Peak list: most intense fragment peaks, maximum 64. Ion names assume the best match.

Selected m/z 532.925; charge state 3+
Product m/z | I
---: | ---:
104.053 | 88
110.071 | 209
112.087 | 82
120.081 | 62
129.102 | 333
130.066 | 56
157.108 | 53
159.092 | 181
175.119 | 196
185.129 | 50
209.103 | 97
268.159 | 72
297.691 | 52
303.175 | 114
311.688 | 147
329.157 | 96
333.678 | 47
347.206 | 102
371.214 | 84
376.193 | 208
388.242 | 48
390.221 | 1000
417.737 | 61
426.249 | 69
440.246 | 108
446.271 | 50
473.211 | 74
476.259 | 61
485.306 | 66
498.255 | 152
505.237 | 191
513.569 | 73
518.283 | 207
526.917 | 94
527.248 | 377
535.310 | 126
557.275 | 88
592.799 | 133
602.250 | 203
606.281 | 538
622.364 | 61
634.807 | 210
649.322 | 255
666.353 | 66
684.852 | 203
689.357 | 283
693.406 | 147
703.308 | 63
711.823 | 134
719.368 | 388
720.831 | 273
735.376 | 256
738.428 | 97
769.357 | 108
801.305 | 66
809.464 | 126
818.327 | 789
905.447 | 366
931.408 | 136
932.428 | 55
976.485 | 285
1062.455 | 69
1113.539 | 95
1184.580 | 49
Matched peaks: y1 +R = 175.12, y3 +GR = 388.24, y4 +F = 535.31, y4++ = 268.16, y5 +M = 666.35, y5++ = 333.68, y6++ +L = 390.22, y8++ +TD = 498.26, y11++ +SGE = 634.81, y13++ +GD = 720.83, b3 +RGD = 329.16, b5 +SG = 473.21, b6 +E = 602.25, b7 +T = 703.31, b8 +D = 818.33, b9 +L = 931.41, b10 +M = 1062.46, b13++ +FGR = 711.82, y1-H2O = 157.11, y3-NH3 = 371.21, y4-NH3 = 518.28, y5-NH3 = 649.32, b8-NH3 = 801.31, p-H2O+++ = 526.92, p-NH3+++ = 527.25, immonium M = 104.05, immonium R-NH3 = 112.09, immonium F = 120.08
Proposed peptides:
1. RGDSGETDLMFGRR (99%)
Modifications: none
Chemical formula: C64H105N23O23S
Intensity explained: 48%
Bond coverage: 10 of 13
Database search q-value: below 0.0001
Species: Akkermansia muciniphila
Observed mass: 1595.753 Da
Residues the ladder does not order: G2-D3, S4-G5, G12-R13
Likely also present: KTAIAHAWLTEGSGR, 3+, precursor 533.29. Ions: y4 = 376.19, b5 = 485.31, y5 = 505.24, y6 = 606.28, b6 = 622.36, b7 = 693.41, y7 = 719.37, y8 = 905.45, y9 = 976.49, y10 = 1113.54, y11 = 1184.58

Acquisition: Taxon: Akkermansia muciniphila ATCC BAA-835. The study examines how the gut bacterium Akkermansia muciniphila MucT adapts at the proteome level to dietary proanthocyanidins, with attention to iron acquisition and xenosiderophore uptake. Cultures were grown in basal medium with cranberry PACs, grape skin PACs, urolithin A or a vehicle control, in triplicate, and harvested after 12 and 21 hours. Sample details: strain: MucT (ATCC BAA-835); material: cells; medium: basal medium; treatment: vehicle control; time: 12 h. Enzymatic digestion was performed using trypsin. Acquisition: HCD on Orbitrap Exploris 480.